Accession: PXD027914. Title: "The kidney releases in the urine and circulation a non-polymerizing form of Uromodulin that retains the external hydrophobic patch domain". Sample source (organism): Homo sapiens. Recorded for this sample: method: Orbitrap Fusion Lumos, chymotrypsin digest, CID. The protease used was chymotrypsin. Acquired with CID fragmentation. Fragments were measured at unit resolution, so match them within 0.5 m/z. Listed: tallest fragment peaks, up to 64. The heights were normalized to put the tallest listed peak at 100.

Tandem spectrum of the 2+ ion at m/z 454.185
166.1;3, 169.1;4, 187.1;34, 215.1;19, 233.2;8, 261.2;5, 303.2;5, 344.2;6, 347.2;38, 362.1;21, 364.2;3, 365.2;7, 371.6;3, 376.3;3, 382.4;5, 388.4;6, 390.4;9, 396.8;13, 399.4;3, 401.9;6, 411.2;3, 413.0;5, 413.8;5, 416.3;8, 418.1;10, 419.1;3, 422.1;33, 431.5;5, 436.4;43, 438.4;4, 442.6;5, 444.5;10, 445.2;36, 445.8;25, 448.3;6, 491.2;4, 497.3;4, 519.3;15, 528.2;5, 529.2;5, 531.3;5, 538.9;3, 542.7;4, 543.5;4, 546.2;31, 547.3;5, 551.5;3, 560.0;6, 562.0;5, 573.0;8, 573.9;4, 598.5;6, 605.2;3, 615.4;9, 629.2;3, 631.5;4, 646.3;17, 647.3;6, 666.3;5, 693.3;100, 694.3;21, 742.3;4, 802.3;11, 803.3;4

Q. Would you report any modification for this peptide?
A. Yes, it carries oxidation on M3.

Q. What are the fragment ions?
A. y1 +F (166.1); y2 +H (303.2); y3 +D (418.1); y4 +Q (546.2); y5 +M[Oxidation] (693.3); y5^2 (347.2); y6^2 +V (396.8); b2 +DV (215.1); b3 +M[Oxidation] (362.1); b5 +QD (605.2); b6 +H (742.3); y4-H2O (528.2); b3-H2O (344.2); a2 (187.1); prec-H2O^2 (445.2); y3+i (419.1); y4+i (547.3); y5+i (694.3)

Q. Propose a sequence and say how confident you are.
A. DVM[Oxidation]QDHF (high, 99%)